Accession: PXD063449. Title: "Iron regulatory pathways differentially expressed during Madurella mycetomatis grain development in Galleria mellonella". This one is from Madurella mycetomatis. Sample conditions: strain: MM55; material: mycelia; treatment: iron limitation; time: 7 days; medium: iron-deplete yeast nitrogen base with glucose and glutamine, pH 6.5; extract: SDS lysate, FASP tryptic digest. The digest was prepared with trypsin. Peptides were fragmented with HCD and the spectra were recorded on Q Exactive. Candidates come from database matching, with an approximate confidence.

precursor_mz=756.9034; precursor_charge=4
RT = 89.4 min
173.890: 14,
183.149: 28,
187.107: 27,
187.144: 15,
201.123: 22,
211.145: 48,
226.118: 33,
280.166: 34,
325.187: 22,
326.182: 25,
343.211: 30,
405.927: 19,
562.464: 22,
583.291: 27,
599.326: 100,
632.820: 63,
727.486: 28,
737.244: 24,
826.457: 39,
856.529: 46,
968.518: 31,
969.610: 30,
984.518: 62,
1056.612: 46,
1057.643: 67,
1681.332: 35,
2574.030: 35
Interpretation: VPQIKPEDVEEVFFGNVLSANLGQAPAR (prob. 60%)
Observed mass: 3023.584 Da
Interpreted peaks:
599.33 → y(6)
632.82 → b(11)++
984.52 → y(10)
826.46 → y(8)
343.21 → y(3)
326.18 → y(3)-NH3
325.19 → b(3)